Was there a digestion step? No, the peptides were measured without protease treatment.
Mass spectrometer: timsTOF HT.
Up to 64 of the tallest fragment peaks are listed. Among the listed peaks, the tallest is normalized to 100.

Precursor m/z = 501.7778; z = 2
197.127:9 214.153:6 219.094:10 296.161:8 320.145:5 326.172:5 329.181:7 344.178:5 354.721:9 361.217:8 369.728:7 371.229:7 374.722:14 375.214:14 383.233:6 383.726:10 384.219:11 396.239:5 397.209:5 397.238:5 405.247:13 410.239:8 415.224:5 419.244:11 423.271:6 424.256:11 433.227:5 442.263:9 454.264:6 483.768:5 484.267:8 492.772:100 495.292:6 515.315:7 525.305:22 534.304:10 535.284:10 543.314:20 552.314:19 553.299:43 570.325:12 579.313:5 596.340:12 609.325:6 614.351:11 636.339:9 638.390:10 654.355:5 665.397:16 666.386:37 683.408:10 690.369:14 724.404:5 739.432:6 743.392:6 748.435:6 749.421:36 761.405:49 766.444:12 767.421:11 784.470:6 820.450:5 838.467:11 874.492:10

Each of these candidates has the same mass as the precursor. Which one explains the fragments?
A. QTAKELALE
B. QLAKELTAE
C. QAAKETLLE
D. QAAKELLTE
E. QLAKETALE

Chosen: B (QLAKELTAE). Matched b and y fragment ions: 1 for A, 9 for B, 1 for C, 1 for D and 5 for E.

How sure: 99%
Marked peaks: {"a2": 214.153, "y2": 219.094, "b3-NH3": 296.161, "y3": 320.145, "internal AKE": 329.181, "internal KEL": 371.229, "b7-H2O++": 383.726, "b7-NH3++": 384.219, "y4-H2O": 415.224, "b8-H2O++": 419.244, "b4-H2O": 423.271, "b4-NH3": 424.256, "y4": 433.227, "internal LAKE": 442.263, "prec-H2O++": 492.772, "b5-H2O": 552.314, "b5-NH3": 553.299, "b5": 570.325, "b6-H2O": 665.397, "b6-NH3": 666.386, "b6": 683.408, "y6": 690.369, "y7-H2O": 743.392, "y7": 761.405, "b7-H2O": 766.444, "b7-NH3": 767.421, "b7": 784.470, "b8-NH3": 838.467, "y8": 874.492}